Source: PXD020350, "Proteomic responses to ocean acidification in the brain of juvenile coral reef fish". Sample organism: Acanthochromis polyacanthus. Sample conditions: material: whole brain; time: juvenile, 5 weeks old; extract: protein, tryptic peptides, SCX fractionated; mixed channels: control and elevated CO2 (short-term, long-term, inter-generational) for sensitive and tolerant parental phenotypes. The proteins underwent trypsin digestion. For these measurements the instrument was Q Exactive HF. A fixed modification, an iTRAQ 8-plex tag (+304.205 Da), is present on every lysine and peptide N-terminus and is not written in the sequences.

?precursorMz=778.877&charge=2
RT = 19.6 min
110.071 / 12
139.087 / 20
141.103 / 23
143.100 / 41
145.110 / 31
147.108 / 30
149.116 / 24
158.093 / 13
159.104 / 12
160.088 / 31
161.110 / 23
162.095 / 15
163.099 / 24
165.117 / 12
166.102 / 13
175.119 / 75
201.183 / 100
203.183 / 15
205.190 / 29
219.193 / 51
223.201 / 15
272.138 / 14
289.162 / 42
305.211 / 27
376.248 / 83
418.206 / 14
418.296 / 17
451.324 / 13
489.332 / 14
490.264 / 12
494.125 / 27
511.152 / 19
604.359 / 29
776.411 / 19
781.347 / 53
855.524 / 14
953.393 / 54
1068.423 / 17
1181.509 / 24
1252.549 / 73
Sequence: ALDGDFSEENR - almost certain
Modifications: only the fixed ones; Calculated monoisotopic mass: 1555.7421 Da; Matched intensity: 41%; Bond coverage: 7 of 10; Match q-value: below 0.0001; Precursor neutral mass: 1555.739 Da; Order taken from the database: G4-D5, F6-E8
Annotated peaks: {"y1": 175.12, "y2": 289.16, "y3": 418.21, "y6": 781.35, "y8": 953.39, "y9": 1068.42, "y10": 1181.51, "b1": 376.25, "b2": 489.33, "b3": 604.36, "b5": 776.41, "y1-NH3": 158.09, "y2-NH3": 272.14, "cleaved tag": 305.21}